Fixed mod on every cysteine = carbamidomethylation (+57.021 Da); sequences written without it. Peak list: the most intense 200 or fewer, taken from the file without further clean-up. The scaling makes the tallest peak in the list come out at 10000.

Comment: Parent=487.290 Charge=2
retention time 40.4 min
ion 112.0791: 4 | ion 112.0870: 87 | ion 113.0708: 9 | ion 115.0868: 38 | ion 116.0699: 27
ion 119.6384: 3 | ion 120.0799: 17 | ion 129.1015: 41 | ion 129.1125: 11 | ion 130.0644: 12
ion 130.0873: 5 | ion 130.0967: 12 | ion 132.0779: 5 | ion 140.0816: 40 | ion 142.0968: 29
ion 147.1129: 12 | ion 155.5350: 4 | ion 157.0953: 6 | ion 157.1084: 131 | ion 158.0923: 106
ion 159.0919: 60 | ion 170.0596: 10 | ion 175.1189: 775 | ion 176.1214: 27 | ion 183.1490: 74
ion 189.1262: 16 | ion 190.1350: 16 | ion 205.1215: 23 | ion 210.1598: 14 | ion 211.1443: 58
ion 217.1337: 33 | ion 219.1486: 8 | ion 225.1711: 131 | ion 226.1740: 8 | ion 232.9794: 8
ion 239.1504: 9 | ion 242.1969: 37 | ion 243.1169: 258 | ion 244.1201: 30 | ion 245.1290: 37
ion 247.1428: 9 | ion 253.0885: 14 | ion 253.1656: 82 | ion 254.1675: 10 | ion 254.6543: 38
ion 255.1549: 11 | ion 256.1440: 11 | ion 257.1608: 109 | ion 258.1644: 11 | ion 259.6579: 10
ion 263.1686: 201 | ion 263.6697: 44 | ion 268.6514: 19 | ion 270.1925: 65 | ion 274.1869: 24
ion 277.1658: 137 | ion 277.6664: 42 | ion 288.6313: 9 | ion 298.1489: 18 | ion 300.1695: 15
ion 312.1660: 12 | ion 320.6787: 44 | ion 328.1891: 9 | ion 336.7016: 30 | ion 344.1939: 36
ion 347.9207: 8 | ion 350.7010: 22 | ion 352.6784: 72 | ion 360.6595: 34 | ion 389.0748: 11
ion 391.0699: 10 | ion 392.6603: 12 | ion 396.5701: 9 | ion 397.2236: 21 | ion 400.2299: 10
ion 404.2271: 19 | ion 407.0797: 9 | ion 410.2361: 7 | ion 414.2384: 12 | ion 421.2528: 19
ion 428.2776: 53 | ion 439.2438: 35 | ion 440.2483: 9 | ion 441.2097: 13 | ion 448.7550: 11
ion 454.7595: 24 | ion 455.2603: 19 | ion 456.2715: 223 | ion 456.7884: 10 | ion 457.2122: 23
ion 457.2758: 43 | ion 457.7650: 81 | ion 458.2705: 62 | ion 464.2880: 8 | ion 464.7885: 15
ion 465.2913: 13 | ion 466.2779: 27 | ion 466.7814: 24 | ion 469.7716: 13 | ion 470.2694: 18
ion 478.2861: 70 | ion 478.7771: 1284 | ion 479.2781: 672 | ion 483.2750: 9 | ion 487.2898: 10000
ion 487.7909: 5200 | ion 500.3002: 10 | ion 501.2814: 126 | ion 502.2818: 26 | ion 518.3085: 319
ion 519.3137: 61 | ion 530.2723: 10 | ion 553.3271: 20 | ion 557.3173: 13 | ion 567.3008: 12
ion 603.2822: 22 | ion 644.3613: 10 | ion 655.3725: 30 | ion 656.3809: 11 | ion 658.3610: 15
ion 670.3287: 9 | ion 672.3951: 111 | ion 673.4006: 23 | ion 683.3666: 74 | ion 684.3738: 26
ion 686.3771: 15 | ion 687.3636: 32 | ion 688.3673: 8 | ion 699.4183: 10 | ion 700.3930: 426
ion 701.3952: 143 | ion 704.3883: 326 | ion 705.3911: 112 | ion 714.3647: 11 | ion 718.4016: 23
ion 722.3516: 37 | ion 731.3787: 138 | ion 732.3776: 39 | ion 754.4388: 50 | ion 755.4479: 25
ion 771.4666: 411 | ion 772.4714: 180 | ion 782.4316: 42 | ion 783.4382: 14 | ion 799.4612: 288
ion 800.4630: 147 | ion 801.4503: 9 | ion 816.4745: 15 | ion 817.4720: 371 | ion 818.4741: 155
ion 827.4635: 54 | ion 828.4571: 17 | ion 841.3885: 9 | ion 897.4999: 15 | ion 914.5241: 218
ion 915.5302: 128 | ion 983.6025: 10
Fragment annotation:
y1+ +R	175.1189
y2+ +V	274.1869
y3+ +F	421.2528
y4+ +P	518.3085
y4++	259.6579
y5+ +W	704.3883
y6+ +L	817.4720
b2+ +RL	270.1925
b3+ +W	456.2715
b4+ +P	553.3271
b4++	277.1658
b5+ +F	700.3930
b5++	350.7010
b6+ +V	799.4612
b6++	400.2299
y1-H2O+	157.1084
y1-NH3+	158.0923
y2-NH3+	257.1608
y3-NH3+	404.2271
y4-H2O+	500.3002
y4-NH3+	501.2814
y5-NH3+	687.3636
b2-NH3+	253.1656
b3-NH3+	439.2438
b4-NH3++	268.6514
b5-NH3+	683.3666
b6-NH3+	782.4316
a1+	129.1125
a2+	242.1969
a3+	428.2776
a5+	672.3951
a6+	771.4666
parent-H2O++	478.2861
parent-NH3++	478.7771
parent++	487.2898
internal-PF-CO	217.1337
internal-FV-CO	219.1486
internal-PF	245.1290
internal-FV	247.1428
internal-LW	300.1695
internal-PFV	344.1939
internal-LWP	397.2236
internal-WPFV	530.2723
immonium R-NH3	112.0870
immonium F	120.0799
immonium W	159.0919
y1+ isotope	176.1214
b2-NH3+ isotope	254.1675
y2-NH3+ isotope	258.1644
b4++ isotope	277.6664
b3-NH3+ isotope	440.2483
b3+ isotope	457.2758
parent-NH3++ isotope	479.2781
parent++ isotope	487.7909
y4-NH3+ isotope	502.2818
y4+ isotope	519.3137
a5+ isotope	673.4006
b5-NH3+ isotope	684.3738
y5-NH3+ isotope	688.3673
b5+ isotope	701.3952
y5+ isotope	705.3911
a6+ isotope	772.4714
b6-NH3+ isotope	783.4382
b6+ isotope	800.4630
y6+ isotope	818.4741
Assignment: RLWPFVR, probability 0.99
Modifications: none | Formula: C48H72N14O8 | Monoisotopic mass: 972.5658 Da

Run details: Sample conditions: run type: standard. Frag. method: HCD. The sample consists of synthetic peptides.